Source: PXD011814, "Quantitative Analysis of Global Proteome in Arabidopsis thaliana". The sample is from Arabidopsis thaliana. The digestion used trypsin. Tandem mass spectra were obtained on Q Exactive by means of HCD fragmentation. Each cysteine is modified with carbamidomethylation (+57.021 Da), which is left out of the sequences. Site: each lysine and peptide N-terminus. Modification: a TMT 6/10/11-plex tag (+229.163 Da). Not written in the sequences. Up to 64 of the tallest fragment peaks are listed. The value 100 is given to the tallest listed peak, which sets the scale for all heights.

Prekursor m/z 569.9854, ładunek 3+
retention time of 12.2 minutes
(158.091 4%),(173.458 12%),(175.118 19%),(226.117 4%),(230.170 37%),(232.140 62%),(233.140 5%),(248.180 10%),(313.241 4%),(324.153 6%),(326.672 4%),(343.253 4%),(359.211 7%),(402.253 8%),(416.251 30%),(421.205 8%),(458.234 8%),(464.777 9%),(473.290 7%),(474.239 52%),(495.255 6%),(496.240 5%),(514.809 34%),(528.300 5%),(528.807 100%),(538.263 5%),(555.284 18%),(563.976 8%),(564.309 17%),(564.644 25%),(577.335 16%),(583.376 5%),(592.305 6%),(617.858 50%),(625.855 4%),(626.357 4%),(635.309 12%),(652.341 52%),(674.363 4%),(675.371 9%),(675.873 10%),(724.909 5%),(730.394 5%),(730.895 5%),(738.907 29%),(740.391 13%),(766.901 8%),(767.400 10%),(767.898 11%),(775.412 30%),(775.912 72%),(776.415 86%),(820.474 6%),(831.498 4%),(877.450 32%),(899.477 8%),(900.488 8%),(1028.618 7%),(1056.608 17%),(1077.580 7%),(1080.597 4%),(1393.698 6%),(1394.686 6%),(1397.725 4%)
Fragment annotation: y1-NH3 = 158.09, y1 = 175.12, int PQ = 226.12, tag ion = 230.17, y2 = 232.14, y2 M+1 = 233.14, int PPE = 324.15, y6^2 = 326.67, b1 = 359.21, b3^2 = 416.25, int PPPE = 421.21, y4 = 458.23, b4^2 = 464.78, int DK = 473.29, b2 = 474.24, b5^2 = 528.81, y5-NH3 = 538.26, y5 = 555.28, p-H2O^3 = 563.98, p-NH3^3 = 564.31, p-NH3^3 M+1 = 564.64, b6^2 = 577.34, int KPQ = 583.38, y9^2 = 617.86, b7^2 = 625.86, b7^2 M+1 = 626.36, y6-NH3 = 635.31, y6 = 652.34, y10^2 = 675.37, y10^2 M+1 = 675.87, b9-NH3^2 = 730.39, b9-NH3^2 M+1 = 730.90, b9^2 = 738.91, b3 = 831.50, y8 = 877.45, a5 = 1028.62, b5 = 1056.61
Suggested sequence: EDKPQPPPEGR
Confidence: very strong, 99%
Mods: only the fixed ones
Formula: C69[13C]8H124N18[15N]2O23
Matched intensity: 65%
Bond coverage: 9 of 10
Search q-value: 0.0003
Order not fixed by the main ion series: P8-E9